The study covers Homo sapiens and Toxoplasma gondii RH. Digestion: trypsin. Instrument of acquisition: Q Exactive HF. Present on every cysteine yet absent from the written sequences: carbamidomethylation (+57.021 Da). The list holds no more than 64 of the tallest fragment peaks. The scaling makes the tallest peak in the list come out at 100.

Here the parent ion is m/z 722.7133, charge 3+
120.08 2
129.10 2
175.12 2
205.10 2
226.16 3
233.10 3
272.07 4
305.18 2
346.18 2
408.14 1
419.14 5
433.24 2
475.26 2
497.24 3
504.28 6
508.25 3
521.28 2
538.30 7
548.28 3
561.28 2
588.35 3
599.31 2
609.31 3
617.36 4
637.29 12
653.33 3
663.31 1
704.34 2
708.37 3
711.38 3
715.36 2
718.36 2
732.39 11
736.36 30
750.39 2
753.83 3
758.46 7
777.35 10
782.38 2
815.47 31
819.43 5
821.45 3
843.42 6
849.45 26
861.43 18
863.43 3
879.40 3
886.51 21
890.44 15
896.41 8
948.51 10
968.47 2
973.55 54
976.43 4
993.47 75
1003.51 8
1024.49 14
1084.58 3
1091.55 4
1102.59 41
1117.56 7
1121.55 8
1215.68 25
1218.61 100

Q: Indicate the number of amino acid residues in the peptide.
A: Residue count: 19.

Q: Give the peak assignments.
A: y1 +R 175.12 | y4 +LSY 538.30 | y5 +D 653.33 | y6 +E 782.38 | y7 +N 896.41 | y8 +P 993.47 | y8^2+ 497.24 | y9 +K 1121.55 | y9^2+ 561.28 | y10 +P 1218.61 | b5 508.25 | b6 +E 637.29 | b7 +V 736.36 | b8 +L 849.45 | b9 +V 948.51 | y7-17 879.40 | y8-17 976.43 | b7-18 718.36 | a7 708.37 | a8 821.45 | int PK 226.16

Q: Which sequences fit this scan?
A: HGALEEVLVPKPNEDLSYR [99%]

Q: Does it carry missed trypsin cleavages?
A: Zero.

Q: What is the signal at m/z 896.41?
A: The peak at m/z 896.41 belongs to y7, i.e. the last 7 residues (NEDLSYR), charge 1+.

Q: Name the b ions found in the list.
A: b5, b6, b7, b8 and b9.